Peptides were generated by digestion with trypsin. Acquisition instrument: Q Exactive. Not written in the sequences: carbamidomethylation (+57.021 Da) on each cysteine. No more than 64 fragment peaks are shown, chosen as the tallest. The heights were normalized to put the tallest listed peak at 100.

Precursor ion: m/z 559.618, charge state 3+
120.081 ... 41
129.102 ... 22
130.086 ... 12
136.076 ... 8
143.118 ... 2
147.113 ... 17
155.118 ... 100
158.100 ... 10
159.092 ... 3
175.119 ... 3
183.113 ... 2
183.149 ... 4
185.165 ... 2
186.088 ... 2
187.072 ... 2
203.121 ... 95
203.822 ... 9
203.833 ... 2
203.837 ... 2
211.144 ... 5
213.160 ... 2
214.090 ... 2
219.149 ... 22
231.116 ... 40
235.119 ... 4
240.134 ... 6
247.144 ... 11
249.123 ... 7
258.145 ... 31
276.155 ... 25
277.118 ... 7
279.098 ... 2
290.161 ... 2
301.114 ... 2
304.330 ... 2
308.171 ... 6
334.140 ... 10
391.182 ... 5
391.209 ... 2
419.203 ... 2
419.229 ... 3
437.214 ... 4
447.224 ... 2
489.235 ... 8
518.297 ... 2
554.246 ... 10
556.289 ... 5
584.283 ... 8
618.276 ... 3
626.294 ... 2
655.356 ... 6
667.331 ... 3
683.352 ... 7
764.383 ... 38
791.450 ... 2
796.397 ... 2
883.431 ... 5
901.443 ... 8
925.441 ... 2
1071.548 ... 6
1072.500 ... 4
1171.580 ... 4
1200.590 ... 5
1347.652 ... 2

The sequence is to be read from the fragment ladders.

The uncharged mass of the precursor at m/z 559.618 (3+) is 1675.832 Da.

y ladder, starting at 19.018 for water plus a proton, read from the C-terminus:
y1 147.113: +128.095 = K
y2 276.155: +129.042 = E
y3 391.182: +115.027 = D
y4 554.246: +163.064 = Y
y5 667.331: +113.085 = L/I
y6 764.383: +97.052 = P
y7 901.443: +137.060 = H
y9 1071.548: +170.105 = a gap that could be A + V, or G + L/I
y10 1200.590: +129.042 = E
y11 1347.652: +147.062 = F
MH+ - last y ion: 329.19 = a gap (residues unknown)

From these steps alone: <329.19>FE<170.105>HPLYDEK. L stands for leucine or isoleucine, which have the same mass.

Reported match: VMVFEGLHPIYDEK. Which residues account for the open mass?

VMV weighs 329.177, for the gap of 329.19.
GL weighs 170.106, for the gap of 170.105.
Peptide mass: 1675.828 Da (calculated).

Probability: 0.99
Assigned peaks: 147.113 y_1, 276.155 y_2, 391.182 y_3, 554.246 y_4, 667.331 y_5, 764.383 y_6, 901.443 y_7, 1071.548 y_9, 1200.590 y_10, 1347.652 y_11, 231.116 b_2, 129.102 y_1-18, 130.086 y_1-17, 258.145 y_2-18, 883.431 y_7-18, 203.121 a_2, 183.149 int PI-28, 187.072 int EG, 211.144 int PI, 219.149 int VF-28, 235.119 int HP, 247.144 int VF, 249.123 int FE-28, 277.118 int FE, 279.098 int YD, 308.171 int GLH, 334.140 int FEG, 437.214 int EGLH, 447.224 int FEGL, 489.235 int PIYD, 618.276 int PIYDE, 120.081 immonium F, 136.076 immonium Y